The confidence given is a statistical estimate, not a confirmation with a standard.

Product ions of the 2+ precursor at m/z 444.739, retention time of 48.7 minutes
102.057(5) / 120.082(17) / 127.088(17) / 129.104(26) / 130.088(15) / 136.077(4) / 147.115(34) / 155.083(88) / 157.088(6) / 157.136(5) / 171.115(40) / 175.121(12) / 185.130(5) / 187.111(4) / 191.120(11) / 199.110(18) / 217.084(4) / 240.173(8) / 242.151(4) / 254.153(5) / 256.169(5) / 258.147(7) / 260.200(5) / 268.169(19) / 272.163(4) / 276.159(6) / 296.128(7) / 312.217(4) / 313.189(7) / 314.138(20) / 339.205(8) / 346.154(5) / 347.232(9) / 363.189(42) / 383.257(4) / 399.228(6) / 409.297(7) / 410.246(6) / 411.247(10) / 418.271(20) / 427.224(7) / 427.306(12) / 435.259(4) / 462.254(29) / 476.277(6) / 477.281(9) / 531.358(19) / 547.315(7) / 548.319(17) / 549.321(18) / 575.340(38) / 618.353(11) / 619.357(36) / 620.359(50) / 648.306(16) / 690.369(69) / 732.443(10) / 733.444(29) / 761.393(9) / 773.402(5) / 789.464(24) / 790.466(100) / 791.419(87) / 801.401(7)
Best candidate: PTDLVGMR
Estimated confidence: secure, 99%
Calculated monoisotopic mass: 887.4535 Da | Matched intensity: 33% | Backbone bonds with an ion: 6 of 7 | Residues whose order the peaks leave open: G6-M7
Fragment matches:
102.057(5) unknown / 120.082(17) unknown / 127.088(17) unknown / 129.104(26) unknown / 130.088(15) unknown / 136.077(4) unknown / 147.115(34) unknown / 155.083(88) unknown / 157.088(6) unknown / 157.136(5) unknown / 171.115(40) a2 / 175.121(12) y1 / 185.130(5) unknown / 187.111(4) unknown / 191.120(11) unknown / 199.110(18) b2 / 217.084(4) unknown / 240.173(8) unknown / 242.151(4) unknown / 254.153(5) unknown / 256.169(5) unknown / 258.147(7) unknown / 260.200(5) unknown / 268.169(19) unknown / 272.163(4) unknown / 276.159(6) unknown / 296.128(7) b3-H2O / 312.217(4) unknown / 313.189(7) unknown / 314.138(20) b3 / 339.205(8) unknown / 346.154(5) unknown / 347.232(9) unknown / 363.189(42) y3 / 383.257(4) unknown / 399.228(6) a4 / 409.297(7) unknown / 410.246(6) unknown / 411.247(10) unknown / 418.271(20) unknown / 427.224(7) b4 / 427.306(12) unknown / 435.259(4) unknown / 462.254(29) y4 / 476.277(6) unknown / 477.281(9) unknown / 531.358(19) unknown / 547.315(7) unknown / 548.319(17) unknown / 549.321(18) unknown / 575.340(38) y5 / 618.353(11) unknown / 619.357(36) unknown / 620.359(50) unknown / 648.306(16) unknown / 690.369(69) y6 / 732.443(10) unknown / 733.444(29) unknown / 761.393(9) unknown / 773.402(5) y7-H2O / 789.464(24) unknown / 790.466(100) unknown / 791.419(87) y7 / 801.401(7) unknown

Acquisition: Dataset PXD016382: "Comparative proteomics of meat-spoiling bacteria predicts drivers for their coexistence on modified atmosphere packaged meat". Recorded for this sample: material: bacterial cells; medium: meat simulation medium; time: exponential growth phase. Digested with trypsin. Fragmentation: HCD; instrument: Q Exactive HF-X.